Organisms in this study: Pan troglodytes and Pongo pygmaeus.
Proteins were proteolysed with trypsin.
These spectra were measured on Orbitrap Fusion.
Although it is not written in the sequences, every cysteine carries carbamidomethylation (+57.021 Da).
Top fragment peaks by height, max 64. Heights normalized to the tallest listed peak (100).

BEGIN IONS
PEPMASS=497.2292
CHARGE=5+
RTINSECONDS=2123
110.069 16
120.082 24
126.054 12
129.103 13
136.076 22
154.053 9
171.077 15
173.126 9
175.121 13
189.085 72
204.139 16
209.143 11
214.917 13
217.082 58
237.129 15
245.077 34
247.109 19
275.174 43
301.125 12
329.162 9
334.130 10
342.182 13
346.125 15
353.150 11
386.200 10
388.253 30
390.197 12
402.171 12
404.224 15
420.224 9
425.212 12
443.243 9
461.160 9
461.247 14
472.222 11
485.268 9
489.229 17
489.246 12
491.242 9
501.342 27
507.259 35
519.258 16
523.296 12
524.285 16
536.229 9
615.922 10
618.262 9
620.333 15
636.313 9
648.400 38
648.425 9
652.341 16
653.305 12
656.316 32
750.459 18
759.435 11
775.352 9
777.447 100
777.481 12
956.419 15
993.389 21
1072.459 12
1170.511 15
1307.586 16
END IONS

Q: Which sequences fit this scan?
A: KGSFSIQYTYHVDANDHDQTR
Match probability: 0.99

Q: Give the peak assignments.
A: 110.069 (imm(H)), 120.082 (imm(F)), 136.076 (imm(Y)), 175.121 (y1), 404.224 (y3), 420.224 (b4), 489.246 (b5-H2O), 507.259 (b5), 519.258 (y4), 536.229 (y9++), 620.333 (b6), 656.316 (y5), 956.419 (y8), 1170.511 (y10), 1307.586 (y11)

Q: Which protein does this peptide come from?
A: Semenogelin I isoform a preproprotein (SEMG1, A4K2P2, Pan troglodytes), residues 60 to 80 (not unique: other genes encoding it, 1).